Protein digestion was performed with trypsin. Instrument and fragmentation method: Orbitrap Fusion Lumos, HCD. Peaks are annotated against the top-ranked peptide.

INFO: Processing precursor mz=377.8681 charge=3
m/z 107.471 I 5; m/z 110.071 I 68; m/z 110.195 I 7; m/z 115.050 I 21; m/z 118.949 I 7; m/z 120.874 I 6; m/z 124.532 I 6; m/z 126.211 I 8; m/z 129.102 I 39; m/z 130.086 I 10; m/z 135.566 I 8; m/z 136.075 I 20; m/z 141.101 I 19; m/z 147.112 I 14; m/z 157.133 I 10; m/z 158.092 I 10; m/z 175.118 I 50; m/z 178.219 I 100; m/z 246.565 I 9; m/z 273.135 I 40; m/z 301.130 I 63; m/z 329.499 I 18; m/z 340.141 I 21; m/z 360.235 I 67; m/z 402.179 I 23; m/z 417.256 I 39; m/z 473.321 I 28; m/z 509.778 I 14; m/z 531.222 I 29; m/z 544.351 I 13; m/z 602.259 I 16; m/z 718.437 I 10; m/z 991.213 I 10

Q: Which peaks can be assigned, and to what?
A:
y1: 175.118
y2: 417.256
b2: 301.130
b3: 402.179
b4: 531.222
b5: 602.259
y1-NH3: 158.092
a2: 273.135
Imm-H: 110.071
Imm-Y: 136.075

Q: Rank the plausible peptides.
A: HYTEAIK(gg)R (99%)